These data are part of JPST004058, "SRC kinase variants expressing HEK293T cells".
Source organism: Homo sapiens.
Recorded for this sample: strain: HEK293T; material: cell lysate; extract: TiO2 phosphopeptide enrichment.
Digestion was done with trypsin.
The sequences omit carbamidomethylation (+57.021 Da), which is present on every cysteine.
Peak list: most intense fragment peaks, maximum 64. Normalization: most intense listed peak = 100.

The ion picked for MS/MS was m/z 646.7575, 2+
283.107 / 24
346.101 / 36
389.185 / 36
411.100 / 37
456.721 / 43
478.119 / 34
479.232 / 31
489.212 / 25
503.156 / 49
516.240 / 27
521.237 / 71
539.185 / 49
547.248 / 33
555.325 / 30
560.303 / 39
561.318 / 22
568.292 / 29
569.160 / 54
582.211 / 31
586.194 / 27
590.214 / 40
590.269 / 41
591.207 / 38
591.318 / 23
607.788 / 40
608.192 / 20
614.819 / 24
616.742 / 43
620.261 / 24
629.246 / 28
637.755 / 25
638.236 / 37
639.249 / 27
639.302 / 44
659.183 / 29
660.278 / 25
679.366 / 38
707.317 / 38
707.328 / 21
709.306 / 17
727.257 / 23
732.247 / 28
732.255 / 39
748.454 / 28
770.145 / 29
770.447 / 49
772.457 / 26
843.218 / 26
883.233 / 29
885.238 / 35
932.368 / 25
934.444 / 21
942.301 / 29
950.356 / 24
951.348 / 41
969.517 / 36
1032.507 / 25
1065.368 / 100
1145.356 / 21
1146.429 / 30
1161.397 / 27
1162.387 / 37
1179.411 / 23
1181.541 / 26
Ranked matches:
- LNDY[Phospho]WNEMK [0.99]
Bond coverage: 5 of 8
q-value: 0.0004
From protein: MORC family CW-type zinc finger protein 3 (MORC3, Q14149)
Protein positions: 378-386
Precursor neutral mass: 1291.500 Da
Stretches of unproven order: N6-K9
Fragment ions: y4 521.237, y5 707.317, y6 950.356, y7 1065.368, y8 1179.411, y8++ 590.214, b4 586.194, y3-H2O 389.185, y8-H2O 1161.397, y8-NH3 1162.387, b4-NH3 569.160, precursor-H2O++ 637.755, precursor-NH3++ 638.236, NDY[Phospho]W internal 659.183